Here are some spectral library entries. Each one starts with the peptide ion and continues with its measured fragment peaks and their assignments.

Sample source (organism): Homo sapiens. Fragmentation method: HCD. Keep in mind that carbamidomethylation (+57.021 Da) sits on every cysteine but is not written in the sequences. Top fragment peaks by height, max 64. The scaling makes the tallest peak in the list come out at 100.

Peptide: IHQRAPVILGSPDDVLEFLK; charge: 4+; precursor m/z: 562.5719
* [102.056, 17] Imm-E
* [104.054, 13]
* [110.072, 17] Imm-H
* [120.081, 100] Imm-F
* [129.103, 53] y1-H2O
* [130.066, 17]
* [130.087, 45] y1-NH3
* [136.076, 42]
* [147.113, 67] y1
* [157.134, 16]
* [171.114, 8] internal LG
* [173.129, 6]
* [185.093, 16] internal SP
* [185.128, 7]
* [185.166, 42] internal VI-CO
* [187.108, 18]
* [199.181, 8] internal IL-CO
* [201.124, 18]
* [213.087, 54] internal PD
* [213.160, 20] internal VI
* [215.140, 19] internal LE-CO
* [227.177, 7] internal IL
* [229.119, 7]
* [233.165, 15]
* [234.125, 20]
* [240.136, 7] internal LGS-H2O
* [243.135, 39] internal LE
* [249.125, 8] internal EF-CO
* [251.152, 41] b2
* [258.146, 17] internal LGS
* [260.198, 45] y2
* [277.119, 8] internal EF
* [328.115, 78] internal PDD
* [352.205, 17] b6++
* [381.177, 13]
* [387.741, 16]
* [388.242, 16]
* [390.204, 29] internal LEF
* [401.739, 67] b7++
* [407.267, 37] y3
* [408.922, 8]
* [444.282, 27]
* [458.281, 70] b8++
* [514.825, 41] b9++
* [530.310, 9]
* [536.310, 54] y4
* [538.289, 15] y9++
* [543.334, 68] b10++
* [564.342, 8]
* [577.842, 17] b11-H2O++
* [578.343, 23] b11-NH3++
* [586.854, 38] b11++
* [649.394, 99] y5
* [720.365, 6]
* [741.399, 6] b14-H2O++
* [748.461, 18] y6
* [750.402, 25] b14++
* [774.462, 7]
* [802.478, 27] b7
* [803.464, 16]
* [863.481, 16] y7
* [915.552, 42] b8
* [978.512, 8] y8
* [1028.631, 21] b9
Assignment confidence: confident, 99%

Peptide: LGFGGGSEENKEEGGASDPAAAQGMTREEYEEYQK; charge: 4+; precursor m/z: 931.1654
* [120.082, 61] Imm-F
* [129.103, 7] y1-H2O
* [136.076, 5] Imm-Y
* [147.113, 4] y1
* [169.098, 4] internal PA
* [171.114, 9] b2
* [177.103, 8] internal GF-CO
* [205.098, 7] internal GF
* [240.135, 5] internal PAA
* [258.146, 7] y2-NH3
* [262.119, 5] internal GFG
* [273.161, 6]
* [275.172, 6] y2
* [318.183, 5] b3
* [347.209, 4] a4
* [375.203, 5] b4
* [404.231, 5]
* [438.237, 10] y3
* [461.254, 4]
* [567.281, 7] y4
* [667.642, 23] y17+++
* [667.976, 31] y17+++ 13C
* [696.318, 4] y5
* [741.914, 5]
* [760.334, 4] b16++
* [776.324, 5]
* [781.848, 5] y12++
* [782.345, 8] y12++ 13C
* [834.367, 4] b9
* [845.882, 4] y13++
* [846.376, 5] y13++ 13C
* [852.365, 7] b18-H2O++
* [861.371, 10] b18++
* [881.395, 12] y14++
* [888.378, 4]
* [889.132, 4]
* [902.453, 6]
* [916.912, 14] y15++
* [925.747, 4]
* [926.913, 6] precursor-NH3++++
* [927.166, 11] precursor-NH3++++ 13C
* [952.438, 9] y16++
* [963.437, 5] y26+++
* [1000.960, 100] y17++
* [1006.450, 4] y27+++
* [1017.421, 8]
* [1049.792, 7]
* [1058.473, 15] y18++
* [1078.473, 6] y29+++
* [1097.485, 9] y30+++
* [1101.991, 24] y19++
* [1110.815, 5]
* [1116.487, 15] y31+++
* [1129.490, 5]
* [1135.494, 40] y32+++
* [1138.013, 5]
* [1166.024, 9] y21++
* [1184.522, 6] y33+++
* [1194.534, 24] y22++
* [1203.524, 15] y34+++
* [1259.059, 11] y23++
* [1323.570, 6] y24++
* [1404.561, 5]
* [1405.562, 5]
Assignment confidence: confident, 99%

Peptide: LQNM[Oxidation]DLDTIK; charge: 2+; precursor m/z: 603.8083
* [129.103, 8] y1-H2O
* [130.087, 10] y1-NH3
* [131.119, 53]
* [147.113, 28] y1
* [173.093, 4]
* [175.121, 5]
* [181.061, 3]
* [198.088, 4]
* [208.098, 11]
* [214.156, 6] a2
* [225.124, 30] b2-NH3
* [226.083, 3]
* [242.151, 65] b2
* [243.110, 4] internal QN
* [256.130, 4]
* [260.199, 11] y2
* [262.087, 6] internal NM[Oxidation]
* [274.014, 4]
* [284.011, 7]
* [356.195, 7] b3
* [361.246, 24] y3
* [373.120, 4]
* [377.114, 7] internal NM[Oxidation]D
* [434.209, 4]
* [446.251, 5]
* [476.275, 21] y4
* [483.235, 4] y8++
* [488.147, 8]
* [496.996, 4]
* [498.240, 7]
* [506.262, 5]
* [506.757, 10]
* [529.749, 5]
* [538.261, 26] y9-H2O++
* [547.265, 11] y9++
* [554.291, 14]
* [577.776, 6]
* [586.289, 30]
* [589.360, 21] y5
* [595.796, 4]
* [618.258, 3] b5
* [672.334, 6]
* [688.266, 4]
* [704.387, 27] y6
* [706.273, 3]
* [747.413, 8]
* [787.426, 9] y7-CH4SO
* [801.349, 4]
* [851.424, 15] y7
* [862.427, 12]
* [883.451, 4]
* [884.442, 9]
* [901.467, 58] y8-CH4SO
* [912.391, 4]
* [930.412, 4]
* [933.470, 7]
* [947.455, 6] y8-H2O
* [948.438, 11] y8-NH3
* [965.466, 100] y8
* [1012.497, 9]
* [1034.515, 4]
* [1076.502, 11] y9-NH3
* [1093.521, 3] y9
* [1104.500, 8]
Assignment confidence: confident, 99%